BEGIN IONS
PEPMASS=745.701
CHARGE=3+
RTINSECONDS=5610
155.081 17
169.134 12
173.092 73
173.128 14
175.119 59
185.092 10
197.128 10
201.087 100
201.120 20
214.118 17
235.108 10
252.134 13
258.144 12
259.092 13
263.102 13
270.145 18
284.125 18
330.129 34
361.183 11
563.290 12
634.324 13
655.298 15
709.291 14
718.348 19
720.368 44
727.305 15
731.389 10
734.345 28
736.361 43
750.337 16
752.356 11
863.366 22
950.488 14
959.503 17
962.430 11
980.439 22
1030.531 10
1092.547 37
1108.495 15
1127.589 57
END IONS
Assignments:
731.389: y(6)
959.503: y(8) +DL
1030.531: y(9) +A
1127.589: y(10) +P
727.305: b(7)
980.439: b(10) +PGV
1108.495: b(11) +Q
258.144: y(2)-NH3
709.291: b(7)-H2O
863.366: b(9)-H2O
962.430: b(10)-H2O
284.125: int(PAD)
What it could be:
1) ETGTNHSPGVQPADLEEVVQK: strong, 90%
Chemical formula: C94H151N27O36
Theoretical neutral mass: 2234.0815 Da
Matched intensity: 24%
Cleavages seen: 6 of 20
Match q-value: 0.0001
Protein match: Mth938 domain-containing protein (AAMDC, H0ZS18)
Taxon: Taeniopygia guttata
Observed mass: 2234.081 Da
Stretches of unproven order: E1-S7, P8-V10, D14-L15, E16-K21

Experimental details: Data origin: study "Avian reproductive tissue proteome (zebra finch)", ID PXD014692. The origin of the sample is Taeniopygia guttata. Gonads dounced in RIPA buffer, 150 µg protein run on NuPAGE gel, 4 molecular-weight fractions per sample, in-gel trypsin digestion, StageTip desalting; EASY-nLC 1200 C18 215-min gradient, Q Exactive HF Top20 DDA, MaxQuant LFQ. Digestion: trypsin. Fragmented using HCD.